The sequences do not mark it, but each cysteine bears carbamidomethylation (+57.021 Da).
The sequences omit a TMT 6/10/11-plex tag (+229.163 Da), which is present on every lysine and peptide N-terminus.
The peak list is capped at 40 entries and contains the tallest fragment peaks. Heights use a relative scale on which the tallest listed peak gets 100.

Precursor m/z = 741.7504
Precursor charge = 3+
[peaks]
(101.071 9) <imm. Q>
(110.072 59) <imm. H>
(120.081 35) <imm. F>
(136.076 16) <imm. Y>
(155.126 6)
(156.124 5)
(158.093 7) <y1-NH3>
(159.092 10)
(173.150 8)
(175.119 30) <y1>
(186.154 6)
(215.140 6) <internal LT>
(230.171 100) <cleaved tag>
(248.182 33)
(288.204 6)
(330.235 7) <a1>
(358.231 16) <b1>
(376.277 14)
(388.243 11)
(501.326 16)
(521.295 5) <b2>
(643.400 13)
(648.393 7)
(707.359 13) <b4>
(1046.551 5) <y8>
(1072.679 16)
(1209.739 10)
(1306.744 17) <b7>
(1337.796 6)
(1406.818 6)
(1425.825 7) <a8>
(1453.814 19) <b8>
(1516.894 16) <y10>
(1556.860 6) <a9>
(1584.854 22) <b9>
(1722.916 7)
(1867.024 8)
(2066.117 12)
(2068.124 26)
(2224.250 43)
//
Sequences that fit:
- QYADKLEFMHILTR [99%]
Calculated mass: 2222.2287 Da; Matched intensity: 60%; Backbone bonds with an ion: 8 of 13; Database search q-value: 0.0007; Species: Homo sapiens

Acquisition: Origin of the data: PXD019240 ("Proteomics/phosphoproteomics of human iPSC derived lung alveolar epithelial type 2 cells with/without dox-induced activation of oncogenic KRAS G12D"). Sample species: Homo sapiens. Sample details: strain: iPSC line with NKX2-1 GFP and SFTPC tdTomato reporters; material: iPSC-derived alveolar epithelial type 2 cells; genotype: doxycycline-inducible KRAS G12D in AAVS1; extract: whole proteome; tmt mix: doxycycline vs vehicle. The peptides come from proteins digested with trypsin. Instrument for these spectra: Q Exactive HF-X. The peak lists were processed by MaxQuant, which moves fragments of known charge to their 1+ m/z.